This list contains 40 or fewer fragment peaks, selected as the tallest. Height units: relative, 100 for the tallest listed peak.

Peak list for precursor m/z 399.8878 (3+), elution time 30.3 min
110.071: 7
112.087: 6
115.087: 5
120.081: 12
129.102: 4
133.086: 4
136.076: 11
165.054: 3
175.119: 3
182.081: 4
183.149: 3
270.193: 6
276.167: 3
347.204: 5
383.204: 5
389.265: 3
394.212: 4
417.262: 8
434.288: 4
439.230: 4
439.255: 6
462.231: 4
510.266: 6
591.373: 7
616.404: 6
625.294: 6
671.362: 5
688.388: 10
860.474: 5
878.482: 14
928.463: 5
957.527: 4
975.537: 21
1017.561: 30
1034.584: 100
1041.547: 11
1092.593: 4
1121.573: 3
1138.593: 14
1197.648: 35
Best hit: RLFRDATRY
ID confidence: 99%
Other contenders: none
Modifications: none
Elemental formula: C53H84N18O14
Precursor mass error: +0.1 ppm
Explained intensity: 35%
Precursor neutral mass: 1196.642 Da
Annotation:
110.071: 7 "n/a"
112.087: 6 "imm(R-NH3)"
115.087: 5 "n/a"
120.081: 12 "imm(F)"
129.102: 4 "n/a"
133.086: 4 "n/a"
136.076: 11 "imm(Y)"
165.054: 3 "n/a"
175.119: 3 "n/a"
182.081: 4 "y1"
183.149: 3 "n/a"
270.193: 6 "b2"
276.167: 3 "n/a"
347.204: 5 "n/a"
383.204: 5 "n/a"
389.265: 3 "a3"
394.212: 4 "precursor-NH3+++"
417.262: 8 "b3"
434.288: 4 "n/a"
439.230: 4 "y3"
439.255: 6 "n/a"
462.231: 4 "n/a"
510.266: 6 "y4"
591.373: 7 "n/a"
616.404: 6 "n/a"
625.294: 6 "y5"
671.362: 5 "b5-NH3"
688.388: 10 "b5"
860.474: 5 "b7"
878.482: 14 "n/a"
928.463: 5 "y7"
957.527: 4 "n/a"
975.537: 21 "n/a"
1017.561: 30 "n/a"
1034.584: 100 "n/a"
1041.547: 11 "y8"
1092.593: 4 "n/a"
1121.573: 3 "n/a"
1138.593: 14 "n/a"
1197.648: 35 "precursor"

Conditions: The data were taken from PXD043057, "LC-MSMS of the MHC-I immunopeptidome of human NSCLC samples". The sample analysed here came from Homo sapiens. Conditions of this sample: material: lung tumor tissue; clinical group: non-small cell lung carcinoma; extract: MHC class I immunoprecipitation (W6/32), eluted peptides. The peptides went into the measurement without being digested by a protease. The mass spectrometer was orbitrap.